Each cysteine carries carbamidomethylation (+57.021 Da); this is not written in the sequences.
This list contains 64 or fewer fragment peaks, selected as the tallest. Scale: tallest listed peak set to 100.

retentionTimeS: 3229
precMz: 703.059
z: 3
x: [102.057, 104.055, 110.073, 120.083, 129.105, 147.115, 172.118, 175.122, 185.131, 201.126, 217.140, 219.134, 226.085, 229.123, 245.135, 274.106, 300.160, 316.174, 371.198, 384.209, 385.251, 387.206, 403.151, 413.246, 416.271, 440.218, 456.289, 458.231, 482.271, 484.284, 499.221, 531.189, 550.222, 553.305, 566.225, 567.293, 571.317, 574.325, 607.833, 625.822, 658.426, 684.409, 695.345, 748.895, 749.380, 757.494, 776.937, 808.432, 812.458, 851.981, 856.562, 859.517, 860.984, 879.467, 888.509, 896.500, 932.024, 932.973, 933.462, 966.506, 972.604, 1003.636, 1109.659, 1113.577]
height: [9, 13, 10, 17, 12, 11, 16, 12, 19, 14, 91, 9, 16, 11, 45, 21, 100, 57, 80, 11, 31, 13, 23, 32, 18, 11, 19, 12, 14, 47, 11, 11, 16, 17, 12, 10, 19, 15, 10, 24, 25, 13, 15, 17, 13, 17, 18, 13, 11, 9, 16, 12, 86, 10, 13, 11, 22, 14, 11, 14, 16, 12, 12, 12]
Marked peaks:
- y(1), 175.12
- y(8), 859.52
- y(9), 972.60
- y(10), 1109.66
- y(15)++, 776.94
- y(16)++, 812.46
- y(17)++, 860.98
- y(18)++, 896.50
- y(19)++, 932.02
- b(2), 245.14
- b(3), 316.17
- y(17)-H2O++, 851.98
- a(2), 217.14
- int. ADL, 300.16
- int. LQTI, 456.29
- int. PASGAD, 499.22
- imm. M, 104.06
- imm. H, 110.07
Shortlist:
* MIAAPASGADLHLQTIAALSR, probability 0.90
Mods: none | Elemental formula: C91H155N27O28S | Order not shown by the fragments: M1-I2, S7-L11, Q14-S20

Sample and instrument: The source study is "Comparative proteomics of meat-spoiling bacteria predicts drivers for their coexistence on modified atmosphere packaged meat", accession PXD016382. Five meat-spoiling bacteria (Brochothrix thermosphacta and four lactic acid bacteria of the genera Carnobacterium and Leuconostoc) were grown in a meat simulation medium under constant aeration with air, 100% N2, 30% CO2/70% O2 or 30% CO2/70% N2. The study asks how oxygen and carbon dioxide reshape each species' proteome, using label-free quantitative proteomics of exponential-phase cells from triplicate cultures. Digestion was done with trypsin. For these measurements the instrument was Q Exactive HF-X and fragmentation was done by HCD.